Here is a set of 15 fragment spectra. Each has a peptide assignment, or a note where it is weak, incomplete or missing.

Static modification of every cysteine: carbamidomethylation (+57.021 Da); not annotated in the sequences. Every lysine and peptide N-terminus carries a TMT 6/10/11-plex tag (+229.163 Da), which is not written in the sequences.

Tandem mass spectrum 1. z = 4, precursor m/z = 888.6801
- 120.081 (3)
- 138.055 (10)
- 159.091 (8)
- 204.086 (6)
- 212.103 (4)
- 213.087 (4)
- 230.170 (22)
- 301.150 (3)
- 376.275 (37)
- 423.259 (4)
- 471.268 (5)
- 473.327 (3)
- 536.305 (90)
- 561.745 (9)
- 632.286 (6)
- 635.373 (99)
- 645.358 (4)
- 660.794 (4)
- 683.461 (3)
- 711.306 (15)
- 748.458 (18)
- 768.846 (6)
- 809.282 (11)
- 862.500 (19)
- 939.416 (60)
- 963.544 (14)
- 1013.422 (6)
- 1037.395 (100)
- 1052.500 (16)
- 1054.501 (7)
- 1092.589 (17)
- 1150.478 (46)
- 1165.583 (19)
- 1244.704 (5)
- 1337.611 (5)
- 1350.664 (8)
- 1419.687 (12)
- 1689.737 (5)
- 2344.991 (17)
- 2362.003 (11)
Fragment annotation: 376.28 (y1+), 536.31 (y2+), 635.37 (y3+), 748.46 (y4+), 862.50 (y5+), 963.54 (y6+), 1092.59 (y7+), 809.28 (b4+), 1037.40 (b6+), 1150.48 (b7+), 632.29 (b8++), 660.79 (b9++), 1689.74 (b13+), 711.31 (b4-H3PO4+), 939.42 (b6-H3PO4+), 1165.58 (b8-H3PO4+), 1350.66 (b10-H3PO4+), 301.15 (int. TQA), 159.09 (W immonium), 230.17 (intact tag)
First choice: S[+79.9663]CHDLDLLGQSPGWGQTQAVETNIVCK - near certain, 99%
Backbone bonds with an ion: 13 of 26; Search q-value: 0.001; From protein: SH3 domain-binding protein 4 (SH3BP4, Q9P0V3); Organism: Homo sapiens

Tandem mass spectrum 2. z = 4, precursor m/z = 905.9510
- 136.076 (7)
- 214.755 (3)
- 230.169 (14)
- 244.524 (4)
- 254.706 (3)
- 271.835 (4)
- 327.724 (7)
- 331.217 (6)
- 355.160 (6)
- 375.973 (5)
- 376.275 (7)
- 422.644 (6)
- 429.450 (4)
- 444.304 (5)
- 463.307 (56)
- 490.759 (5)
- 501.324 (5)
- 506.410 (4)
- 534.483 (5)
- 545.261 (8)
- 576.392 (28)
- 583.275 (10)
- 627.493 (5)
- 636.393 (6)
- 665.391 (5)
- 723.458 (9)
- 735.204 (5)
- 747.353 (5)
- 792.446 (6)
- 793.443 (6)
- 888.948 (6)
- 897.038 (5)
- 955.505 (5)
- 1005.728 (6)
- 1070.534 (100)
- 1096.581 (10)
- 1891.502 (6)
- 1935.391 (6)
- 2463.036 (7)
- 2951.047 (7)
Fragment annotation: 376.28 (y1+), 463.31 (y2+), 576.39 (y3+), 723.46 (y4+), 1096.58 (y8+), 331.22 (b1+), 444.30 (b2+), 501.32 (b3+), 792.45 (b5+), 955.51 (b6+), 1070.53 (b7+), 355.16 (int. PEQ), 583.28 (int. PEQLD), 136.08 (Y immonium), 230.17 (intact tag)
First choice: TLGYQYDPEQLDLAENMVSQNDGSFISK - very likely, 90%
Backbone bonds with an ion: 11 of 27; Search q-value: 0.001; From protein: Nectin-1 (NECTIN1, Q15223); Organism: Homo sapiens

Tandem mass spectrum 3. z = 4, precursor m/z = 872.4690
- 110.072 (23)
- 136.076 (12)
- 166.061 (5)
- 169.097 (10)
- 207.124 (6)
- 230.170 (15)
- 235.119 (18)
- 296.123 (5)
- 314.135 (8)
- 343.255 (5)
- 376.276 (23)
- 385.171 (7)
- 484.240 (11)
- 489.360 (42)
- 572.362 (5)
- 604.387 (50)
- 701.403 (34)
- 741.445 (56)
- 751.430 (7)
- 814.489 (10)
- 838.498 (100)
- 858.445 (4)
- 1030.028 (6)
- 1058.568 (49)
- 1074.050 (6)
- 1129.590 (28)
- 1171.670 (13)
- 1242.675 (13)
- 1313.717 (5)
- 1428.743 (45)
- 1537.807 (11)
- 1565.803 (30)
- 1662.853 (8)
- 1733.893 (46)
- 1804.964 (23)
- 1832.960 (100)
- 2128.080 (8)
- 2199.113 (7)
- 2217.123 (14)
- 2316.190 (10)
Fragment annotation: 376.28 (y1+), 489.36 (y2+), 604.39 (y3+), 741.45 (y4+), 838.50 (y5+), 1171.67 (y8+), 343.26 (b1+), 572.36 (b4+), 701.40 (b5+), 814.49 (b6+), 1129.59 (b9+), 1242.68 (b10+), 1313.72 (b11+), 1428.74 (b12+), 1565.80 (b13+), 1662.85 (b14+), 1733.89 (b15+), 1832.96 (b16+), 1030.03 (b18++), 2217.12 (b20+), 2316.19 (b21+), 858.45 (b15-H2O++), 2128.08 (b19-H2O+), 2199.11 (b20-H2O+), 1537.81 (a13+), 1804.96 (a16+), 169.10 (int. PA), 207.12 (int. HP-CO), 235.12 (int. HP), 296.12 (int. PES-H2O), 314.14 (int. PES), 385.17 (int. PESA), 484.24 (int. PESAV), 110.07 (H immonium), 136.08 (Y immonium), 230.17 (intact tag)
First choice: LGTAEIEDAIADHPAVPESAVIGYPHDIK - near certain, 99%
Backbone bonds with an ion: 20 of 28; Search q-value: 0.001; From protein: Acetyl-coenzyme A synthetase 2-like, mitochondrial (ACSS1, Q9NUB1); Organism: Homo sapiens

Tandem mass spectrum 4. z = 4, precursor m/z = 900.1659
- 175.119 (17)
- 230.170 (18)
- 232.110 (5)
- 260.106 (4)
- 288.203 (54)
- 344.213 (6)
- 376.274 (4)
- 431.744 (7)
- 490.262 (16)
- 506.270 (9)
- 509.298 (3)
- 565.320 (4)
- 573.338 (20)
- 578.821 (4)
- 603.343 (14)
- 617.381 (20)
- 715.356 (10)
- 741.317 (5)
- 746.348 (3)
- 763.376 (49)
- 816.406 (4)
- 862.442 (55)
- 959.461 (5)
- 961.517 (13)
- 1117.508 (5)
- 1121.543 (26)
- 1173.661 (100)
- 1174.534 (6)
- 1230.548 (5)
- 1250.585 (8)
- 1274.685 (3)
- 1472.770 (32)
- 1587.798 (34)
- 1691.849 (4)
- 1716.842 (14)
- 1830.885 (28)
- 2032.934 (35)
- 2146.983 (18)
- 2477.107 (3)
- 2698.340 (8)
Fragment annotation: 175.12 (y1+), 288.20 (y2+), 490.26 (y4+), 603.34 (y5+), 763.38 (y6+), 862.44 (y7+), 961.52 (y8+), 1121.54 (y9+), 1250.59 (y10+), 344.21 (b1+), 715.36 (b4+), 816.41 (b5+), 1173.66 (b6+), 1472.77 (b9+), 1587.80 (b10+), 1716.84 (b11+), 1830.89 (b12+), 959.46 (b13++), 2032.93 (b14+), 2146.98 (b15+), 1117.51 (b16++), 1174.53 (b17++), 2477.11 (b18+), 746.35 (y6-NH3+), 578.82 (b6-NH3++), 1230.55 (b18-NH3++), 232.11 (int. CV-CO), 260.11 (int. CV), 230.17 (intact tag)
First choice: NNQETKPSDDENSDNSNECVVCLSDLR - near certain, 99%
Backbone bonds with an ion: 21 of 26; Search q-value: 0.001; From protein: E3 ubiquitin-protein ligase MGRN1 (MGRN1, O60291); Organism: Homo sapiens

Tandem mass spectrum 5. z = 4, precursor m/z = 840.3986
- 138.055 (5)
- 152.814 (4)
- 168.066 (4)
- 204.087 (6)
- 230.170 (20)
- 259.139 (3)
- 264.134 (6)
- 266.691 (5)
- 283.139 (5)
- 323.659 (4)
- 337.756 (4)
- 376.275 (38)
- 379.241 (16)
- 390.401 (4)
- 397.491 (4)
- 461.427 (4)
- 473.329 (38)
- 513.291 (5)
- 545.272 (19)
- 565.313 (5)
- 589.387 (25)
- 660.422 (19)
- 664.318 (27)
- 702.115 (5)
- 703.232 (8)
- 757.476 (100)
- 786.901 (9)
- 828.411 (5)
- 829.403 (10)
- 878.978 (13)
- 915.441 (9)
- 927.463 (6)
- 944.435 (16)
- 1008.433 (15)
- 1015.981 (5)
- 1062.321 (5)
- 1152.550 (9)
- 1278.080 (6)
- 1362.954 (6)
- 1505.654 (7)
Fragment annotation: 376.28 (y1+), 589.39 (y3+), 660.42 (y4+), 757.48 (y5+), 379.24 (y5++), 786.90 (y12++), 927.46 (y15++), 664.32 (b4+), 1008.43 (b7+), 1505.65 (b12+), 944.44 (b7-CH4SO+), 283.14 (int. PAN), 703.23 (int. PPS[+79.9663]PDE), 230.17 (intact tag)
First choice: M[+15.9949]AESPCSPSGQQPPSPPS[+79.9663]PDELPANVK - likely, 70%; or M[+15.9949]AESPCSPSGQQPPS[+79.9663]PPSPDELPANVK - long shot, 20%
From protein: Protein scribble homolog (SCRIB, Q14160); Organism: Homo sapiens

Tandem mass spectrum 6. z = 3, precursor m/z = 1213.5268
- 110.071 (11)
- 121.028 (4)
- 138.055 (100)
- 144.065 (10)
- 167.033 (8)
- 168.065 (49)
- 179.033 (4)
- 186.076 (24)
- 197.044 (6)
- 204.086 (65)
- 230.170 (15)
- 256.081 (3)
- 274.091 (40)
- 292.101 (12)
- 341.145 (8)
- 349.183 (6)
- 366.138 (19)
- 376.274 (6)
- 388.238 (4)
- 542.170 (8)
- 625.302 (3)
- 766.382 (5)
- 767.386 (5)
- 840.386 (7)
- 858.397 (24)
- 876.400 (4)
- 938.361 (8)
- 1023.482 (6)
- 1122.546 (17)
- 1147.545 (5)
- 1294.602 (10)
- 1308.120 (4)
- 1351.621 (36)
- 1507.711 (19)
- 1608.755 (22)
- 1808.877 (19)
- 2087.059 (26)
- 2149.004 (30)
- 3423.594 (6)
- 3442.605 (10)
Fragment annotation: 349.18 (y3+), 766.38 (y7+), 1023.48 (y9+), 1122.55 (y10+), 1294.60 (y12+), 1351.62 (y13+), 1507.71 (y15+), 1608.76 (y16+), 1808.88 (y18+), 2149.00 (y21+), 388.24 (b2+), 876.40 (b7-H3PO4+), 341.15 (int. PQD), 110.07 (H immonium), 230.17 (intact tag)
First choice: SASACST[+79.9663]PTHT[+79.9663]PQDSLTGVGGDVQEAFAQSSR - long shot, 35%; or SAS[+79.9663]ACSTPTHT[+79.9663]PQDSLTGVGGDVQEAFAQSSR - long shot, 20%; or SASACS[+79.9663]TPTHT[+79.9663]PQDSLTGVGGDVQEAFAQSSR - long shot, 20%

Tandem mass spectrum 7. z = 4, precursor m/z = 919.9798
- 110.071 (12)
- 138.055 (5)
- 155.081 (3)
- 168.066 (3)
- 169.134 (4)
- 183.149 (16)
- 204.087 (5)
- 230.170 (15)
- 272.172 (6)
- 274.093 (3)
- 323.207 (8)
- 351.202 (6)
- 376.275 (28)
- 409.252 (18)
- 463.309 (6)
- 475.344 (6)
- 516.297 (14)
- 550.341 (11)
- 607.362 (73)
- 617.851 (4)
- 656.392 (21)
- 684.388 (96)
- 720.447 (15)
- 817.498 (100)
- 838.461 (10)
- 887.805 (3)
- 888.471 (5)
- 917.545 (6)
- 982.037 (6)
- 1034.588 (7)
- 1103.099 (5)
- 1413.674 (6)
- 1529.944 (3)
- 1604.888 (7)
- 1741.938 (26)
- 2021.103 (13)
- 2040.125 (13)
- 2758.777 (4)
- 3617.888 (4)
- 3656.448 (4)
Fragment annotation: 376.28 (y1+), 463.31 (y2+), 550.34 (y3+), 607.36 (y4+), 720.45 (y5+), 817.50 (y6+), 409.25 (y6++), 516.30 (b4+), 684.39 (b6+), 838.46 (b8+), 1034.59 (b10+), 1604.89 (b16+), 1741.94 (b17+), 2021.10 (b20-H2O+), 1103.10 (b22-H3PO4++), 656.39 (a6+), 155.08 (int. GP), 351.20 (int. PGPV), 110.07 (H immonium), 230.17 (intact tag)
First choice: ASAGPAPGPVVTAEGLHPSLPS[+79.9663]PTGNSTPLGSSK - toss-up, 45%; or ASAGPAPGPVVTAEGLHPS[+79.9663]LPSPTGNSTPLGSSK - toss-up, 40%
From protein: TBC1 domain family member 10B (TBC1D10B, Q4KMP7); Organism: Homo sapiens

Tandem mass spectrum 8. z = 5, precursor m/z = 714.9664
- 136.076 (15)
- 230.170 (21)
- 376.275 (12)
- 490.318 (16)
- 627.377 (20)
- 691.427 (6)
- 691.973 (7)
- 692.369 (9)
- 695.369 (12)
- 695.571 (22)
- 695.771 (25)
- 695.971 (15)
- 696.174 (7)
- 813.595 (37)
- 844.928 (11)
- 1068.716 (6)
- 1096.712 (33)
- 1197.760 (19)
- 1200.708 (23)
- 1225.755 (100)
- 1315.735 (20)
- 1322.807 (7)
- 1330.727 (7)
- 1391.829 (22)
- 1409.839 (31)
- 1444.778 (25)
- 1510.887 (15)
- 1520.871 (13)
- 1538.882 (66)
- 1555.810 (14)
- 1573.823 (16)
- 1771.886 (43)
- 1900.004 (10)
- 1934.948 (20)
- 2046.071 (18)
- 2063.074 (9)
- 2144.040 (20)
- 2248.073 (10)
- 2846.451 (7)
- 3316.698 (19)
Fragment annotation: 376.28 (y1+), 490.32 (y2+), 627.38 (y3+), 1200.71 (y6+), 1315.74 (y7+), 1444.78 (y8+), 1573.82 (y9+), 844.93 (y10++), 813.60 (b3+), 1096.71 (b6+), 1225.76 (b7+), 1322.81 (b8+), 1409.84 (b9+), 1538.88 (b10+), 1555.81 (y9-H2O+), 1771.89 (y11-H3PO4+), 1934.95 (y12-H3PO4+), 2248.07 (y15-H3PO4+), 1391.83 (b9-H2O+), 1520.87 (b10-H2O+), 1900.00 (b13-H3PO4+), 2846.45 (b19-H3PO4+), 1068.72 (a6+), 1197.76 (a7+), 1510.89 (a10+), 695.37 (precursor-H3PO4^5), 136.08 (Y immonium), 230.17 (intact tag), 695.57 (precursor-H3PO4^5 isotope), 695.77 (precursor-H3PO4^5 2nd isotope), 695.97 (precursor-H3PO4^5 3rd isotope)
First choice: LLKPGEEPSEYT[+79.9663]DEEDTKDHNK - very likely, 95%
Backbone bonds with an ion: 14 of 21; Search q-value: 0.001; From protein: Membrane-associated progesterone receptor component 2 (PGRMC2, O15173); Organism: Homo sapiens

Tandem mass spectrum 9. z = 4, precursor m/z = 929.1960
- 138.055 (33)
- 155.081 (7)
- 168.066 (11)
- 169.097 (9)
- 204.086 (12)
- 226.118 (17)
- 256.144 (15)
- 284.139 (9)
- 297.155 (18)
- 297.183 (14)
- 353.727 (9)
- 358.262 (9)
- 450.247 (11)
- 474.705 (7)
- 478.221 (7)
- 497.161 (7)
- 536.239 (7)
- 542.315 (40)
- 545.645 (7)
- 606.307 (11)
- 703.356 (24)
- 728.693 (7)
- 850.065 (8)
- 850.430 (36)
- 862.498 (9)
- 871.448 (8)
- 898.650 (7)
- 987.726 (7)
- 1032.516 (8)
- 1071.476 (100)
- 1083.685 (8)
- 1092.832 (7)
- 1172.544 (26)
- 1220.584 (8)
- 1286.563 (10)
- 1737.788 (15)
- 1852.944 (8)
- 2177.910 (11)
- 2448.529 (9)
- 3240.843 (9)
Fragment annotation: 478.22 (y4+), 1071.48 (y9+), 536.24 (y9++), 1286.56 (y11+), 1737.79 (y15+), 1220.58 (y21++), 850.43 (b6+), 542.32 (b4-H3PO4+), 358.26 (a2+), 226.12 (int. AGP), 297.16 (int. PAQ), 606.31 (int. PPWPQ), 703.36 (int. PPPWPQ)
First choice: GVSS[+79.9663]PIAGPAQPPPWPQPAPWSQPAFYDSSER - toss-up, 45%; or GVS[+79.9663]SPIAGPAQPPPWPQPAPWSQPAFYDSSER - long shot, 15%

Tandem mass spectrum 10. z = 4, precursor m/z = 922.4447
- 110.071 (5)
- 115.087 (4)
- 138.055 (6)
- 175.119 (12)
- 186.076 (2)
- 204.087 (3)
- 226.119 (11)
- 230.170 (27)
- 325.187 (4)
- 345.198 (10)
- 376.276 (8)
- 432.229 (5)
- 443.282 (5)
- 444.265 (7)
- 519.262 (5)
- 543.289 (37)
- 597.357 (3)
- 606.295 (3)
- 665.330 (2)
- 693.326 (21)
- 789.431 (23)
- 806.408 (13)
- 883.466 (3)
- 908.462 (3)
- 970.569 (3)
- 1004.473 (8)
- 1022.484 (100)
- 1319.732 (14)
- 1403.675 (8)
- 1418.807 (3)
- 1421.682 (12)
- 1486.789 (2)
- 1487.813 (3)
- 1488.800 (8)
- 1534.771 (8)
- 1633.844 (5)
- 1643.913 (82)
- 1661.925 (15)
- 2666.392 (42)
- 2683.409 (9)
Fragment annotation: 376.28 (y1+), 789.43 (y5+), 444.27 (b2+), 1421.68 (b11+), 1534.77 (b12+), 1633.84 (b13+), 1403.68 (b11-H2O+), 110.07 (H immonium), 230.17 (intact tag)
First choice: VDLHTSGEHSELVQEENLSPGTQT[+79.9663]PSNDK - long shot, 30%; or VDLHTSGEHSELVQEENLS[+79.9663]PGTQTPSNDK - long shot, 25%

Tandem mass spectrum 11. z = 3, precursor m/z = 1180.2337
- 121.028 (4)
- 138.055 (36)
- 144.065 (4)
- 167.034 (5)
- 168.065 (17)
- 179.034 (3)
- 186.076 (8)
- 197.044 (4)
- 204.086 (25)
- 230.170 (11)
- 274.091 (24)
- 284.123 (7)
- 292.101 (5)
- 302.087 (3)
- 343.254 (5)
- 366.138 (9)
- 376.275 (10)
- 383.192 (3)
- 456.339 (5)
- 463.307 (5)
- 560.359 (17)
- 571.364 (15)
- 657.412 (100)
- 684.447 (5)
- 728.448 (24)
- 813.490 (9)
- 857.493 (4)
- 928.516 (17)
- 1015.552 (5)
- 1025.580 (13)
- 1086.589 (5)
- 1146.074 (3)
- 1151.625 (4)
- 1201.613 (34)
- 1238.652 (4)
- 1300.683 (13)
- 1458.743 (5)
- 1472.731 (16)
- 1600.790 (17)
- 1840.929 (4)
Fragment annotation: 376.28 (y1+), 463.31 (y2+), 560.36 (y3+), 657.41 (y4+), 728.45 (y5+), 857.49 (y6+), 1025.58 (y8+), 343.25 (b1+), 456.34 (b2+), 571.36 (b3+), 684.45 (b4+), 813.49 (b5+), 928.52 (b6+), 1015.55 (b7+), 1086.59 (b8+), 1201.61 (b9+), 1300.68 (b10+), 1472.73 (b12+), 1600.79 (b13+), 1151.63 (y10-H3PO4+), 1238.65 (y11-H3PO4+), 1458.74 (y13-H3PO4+), 1840.93 (y17-H3PO4+), 284.12 (int. PGE), 383.19 (int. PGEV), 230.17 (intact tag)
First choice: LIDLEDSADVGDQPGEVGYSGS[+79.9663]PAEAPPSK - very likely, 85%; or LIDLEDSADVGDQPGEVGYS[+79.9663]GSPAEAPPSK - long shot, 10%
Backbone bonds with an ion: 19 of 29; From protein: RalBP1-associated Eps domain-containing protein 1 (REPS1, Q96D71); Organism: Homo sapiens

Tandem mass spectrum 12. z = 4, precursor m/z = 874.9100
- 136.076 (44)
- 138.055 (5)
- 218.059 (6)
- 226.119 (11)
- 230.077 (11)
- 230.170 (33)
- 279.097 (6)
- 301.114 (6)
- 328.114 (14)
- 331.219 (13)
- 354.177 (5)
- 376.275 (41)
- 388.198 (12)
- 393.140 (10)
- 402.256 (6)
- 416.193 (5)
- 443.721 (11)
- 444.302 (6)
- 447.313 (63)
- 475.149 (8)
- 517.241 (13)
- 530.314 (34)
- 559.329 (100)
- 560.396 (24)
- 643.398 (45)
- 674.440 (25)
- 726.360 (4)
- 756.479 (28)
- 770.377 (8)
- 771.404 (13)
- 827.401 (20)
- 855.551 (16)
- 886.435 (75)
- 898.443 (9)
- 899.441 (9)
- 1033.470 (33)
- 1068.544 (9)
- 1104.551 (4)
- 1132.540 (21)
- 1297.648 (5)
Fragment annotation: 376.28 (y1+), 447.31 (y2+), 560.40 (y3+), 674.44 (y4+), 331.22 (b1+), 444.30 (b2+), 559.33 (b3+), 771.40 (b5+), 886.44 (b6+), 1033.47 (b7+), 1132.54 (b8+), 1068.54 (b8-CH4SO+), 1104.55 (a8+), 218.06 (int. CG), 230.08 (int. DN), 279.10 (int. YD), 301.11 (int. DNA), 328.11 (int. DPD), 393.14 (int. YDN), 475.15 (int. PDDM[+15.9949]), 136.08 (Y immonium), 230.17 (intact tag)
First choice: TLDPDDM[+15.9949]VYCGIYDNALDNDNYNLAK - very likely, 90%
Backbone bonds with an ion: 11 of 25; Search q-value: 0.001; From protein: Glycogen debranching enzyme (AGL, P35573); Organism: Homo sapiens

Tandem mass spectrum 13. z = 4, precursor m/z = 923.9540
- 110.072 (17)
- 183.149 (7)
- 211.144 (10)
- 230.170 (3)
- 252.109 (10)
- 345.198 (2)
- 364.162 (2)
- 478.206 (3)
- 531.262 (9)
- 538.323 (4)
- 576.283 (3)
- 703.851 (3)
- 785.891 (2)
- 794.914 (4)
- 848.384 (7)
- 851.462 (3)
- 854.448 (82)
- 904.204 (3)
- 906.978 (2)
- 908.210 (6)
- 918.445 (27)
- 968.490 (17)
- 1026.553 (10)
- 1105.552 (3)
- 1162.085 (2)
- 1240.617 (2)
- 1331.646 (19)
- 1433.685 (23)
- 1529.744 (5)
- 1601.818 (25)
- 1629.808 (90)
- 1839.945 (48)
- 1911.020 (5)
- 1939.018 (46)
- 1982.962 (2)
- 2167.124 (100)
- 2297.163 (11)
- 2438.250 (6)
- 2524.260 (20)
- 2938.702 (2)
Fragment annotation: 918.45 (y9+), 345.20 (b1+), 531.26 (b3+), 848.38 (b6+), 576.28 (b8++), 1433.69 (b11+), 1629.81 (b13+), 1839.95 (b15+), 1939.02 (b16+), 1026.55 (b17++), 2167.12 (b18+), 2524.26 (b21+), 854.45 (y9-CH4SO+), 968.49 (y10-CH4SO+), 1105.55 (y11-CH4SO+), 1331.65 (y13-CH4SO+), 1529.74 (y28-NH3++), 1601.82 (a13+), 1911.02 (a16+), 183.15 (int. PL-CO), 211.14 (int. PL), 252.11 (int. HN), 364.16 (int. PEH), 478.21 (int. PEHN), 538.32 (int. PLVID), 110.07 (H immonium), 230.17 (intact tag)
First choice: DADSTEFRPNAPVPLVIDMPEHNPGNLGGTM[+15.9949]R - very likely, 90%
Backbone bonds with an ion: 12 of 31; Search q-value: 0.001; From protein: CTP synthase 2 (CTPS2, Q9NRF8); Organism: Homo sapiens

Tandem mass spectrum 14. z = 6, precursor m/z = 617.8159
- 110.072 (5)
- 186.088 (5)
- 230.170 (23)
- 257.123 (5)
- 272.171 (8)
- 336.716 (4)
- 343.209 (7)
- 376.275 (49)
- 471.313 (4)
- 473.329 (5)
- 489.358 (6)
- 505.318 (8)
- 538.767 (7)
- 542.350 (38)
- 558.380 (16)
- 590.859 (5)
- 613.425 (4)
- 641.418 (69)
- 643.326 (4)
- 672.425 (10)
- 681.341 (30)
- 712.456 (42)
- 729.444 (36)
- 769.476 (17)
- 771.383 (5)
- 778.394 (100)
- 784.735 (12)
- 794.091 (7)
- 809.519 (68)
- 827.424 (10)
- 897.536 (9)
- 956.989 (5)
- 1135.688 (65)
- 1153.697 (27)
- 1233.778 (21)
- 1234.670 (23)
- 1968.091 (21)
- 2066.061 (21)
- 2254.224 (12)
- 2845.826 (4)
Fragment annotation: 272.17 (y2+), 343.21 (y3+), 681.34 (y7+), 778.39 (y8+), 2066.06 (b16+), 538.77 (y11-H2O++), 809.52 (b5-H3PO4+), 1968.09 (b16-H3PO4+), 110.07 (H immonium), 230.17 (intact tag)
First choice: LLRQS[+79.9663]PPLPGREEEPGLGDSGIQSTPGSGHAPR - toss-up, 50%; or LLRQSPPLPGREEEPGLGDSGIQST[+79.9663]PGSGHAPR - long shot, 5%

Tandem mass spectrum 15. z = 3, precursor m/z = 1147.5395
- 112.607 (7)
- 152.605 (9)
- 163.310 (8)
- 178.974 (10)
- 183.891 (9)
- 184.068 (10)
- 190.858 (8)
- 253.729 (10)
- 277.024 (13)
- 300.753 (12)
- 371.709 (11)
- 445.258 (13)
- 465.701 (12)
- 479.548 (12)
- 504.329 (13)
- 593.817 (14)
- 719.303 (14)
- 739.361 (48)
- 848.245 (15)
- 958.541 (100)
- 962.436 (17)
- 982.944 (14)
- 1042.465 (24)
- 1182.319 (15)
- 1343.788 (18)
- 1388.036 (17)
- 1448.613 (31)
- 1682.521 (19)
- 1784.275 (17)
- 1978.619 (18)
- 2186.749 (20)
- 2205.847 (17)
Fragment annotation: 504.33 (y2+), 958.54 (y6+), 445.26 (b2+), 739.36 (b4+), 1042.47 (b7+), 1448.61 (b10+)
First choice: SQMYSTDYDQILPDCYSWPEEVQK - very likely, 90%
Backbone bonds with an ion: 6 of 23; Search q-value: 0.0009; From protein: NADP-dependent malic enzyme (ME1, P48163); Organism: Homo sapiens

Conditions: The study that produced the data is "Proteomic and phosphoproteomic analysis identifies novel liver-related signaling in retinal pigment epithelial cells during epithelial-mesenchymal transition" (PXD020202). Sample from Homo sapiens. The protein sample was treated with trypsin for digestion. Spectra were acquired on Q Exactive. The peak lists were processed by MaxQuant, which moves fragments of known charge to their 1+ m/z.